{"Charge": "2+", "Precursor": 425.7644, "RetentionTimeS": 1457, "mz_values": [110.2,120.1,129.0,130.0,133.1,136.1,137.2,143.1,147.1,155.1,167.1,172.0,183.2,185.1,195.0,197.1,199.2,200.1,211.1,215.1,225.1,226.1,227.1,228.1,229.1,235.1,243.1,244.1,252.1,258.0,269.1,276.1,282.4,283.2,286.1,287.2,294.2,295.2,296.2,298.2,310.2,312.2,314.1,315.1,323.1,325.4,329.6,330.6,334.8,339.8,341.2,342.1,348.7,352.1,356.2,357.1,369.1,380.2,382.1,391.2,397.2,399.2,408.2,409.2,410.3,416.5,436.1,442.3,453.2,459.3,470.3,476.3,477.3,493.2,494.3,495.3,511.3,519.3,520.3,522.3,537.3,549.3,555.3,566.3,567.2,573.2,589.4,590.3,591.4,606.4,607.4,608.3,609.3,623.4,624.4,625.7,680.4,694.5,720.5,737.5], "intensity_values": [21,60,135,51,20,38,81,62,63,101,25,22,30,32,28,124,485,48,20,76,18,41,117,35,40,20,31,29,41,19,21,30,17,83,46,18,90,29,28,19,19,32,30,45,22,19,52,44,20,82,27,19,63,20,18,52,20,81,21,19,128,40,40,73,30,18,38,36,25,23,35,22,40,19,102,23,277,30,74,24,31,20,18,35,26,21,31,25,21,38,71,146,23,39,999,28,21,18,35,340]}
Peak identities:
- y1-H2O, 137.2
- y1, 155.1
- a2, 199.2
- y2, 226.1
- b2, 227.1
- y3, 283.2
- y4-NH3, 380.2
- y4, 397.2
- y5-NH3, 494.3
- y5-NH3 13C, 495.3
- y5, 511.3
- b6-NH3, 608.3
- b6-NH3 13C, 609.3
- y6, 624.4
- y7, 737.5
Leading candidate: LLLNNGAK(+8), 0.99
Formula: C31[13C]6H67N9[15N]2O11 | Precursor error: -2.5 ppm | Intensity explained: 50% | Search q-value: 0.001 | Observed mass: 849.514 Da | Order not fixed by the main ion series: none

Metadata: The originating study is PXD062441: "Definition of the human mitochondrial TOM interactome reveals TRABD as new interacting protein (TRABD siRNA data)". Source organism: Homo sapiens. The sample: strain: HEK293 Flp-In T-REx; material: whole cell lysate; medium: SILAC DMEM high glucose with 10% dialyzed FBS; time: 72 h after siRNA transfection; silac mix: TRABD siRNA versus non-targeting siRNA. The peptides come from proteins digested with trypsin. Which instrument and fragmentation? Orbitrap Ascend and HCD. Fragments were measured at unit resolution, so match them within 0.5 m/z.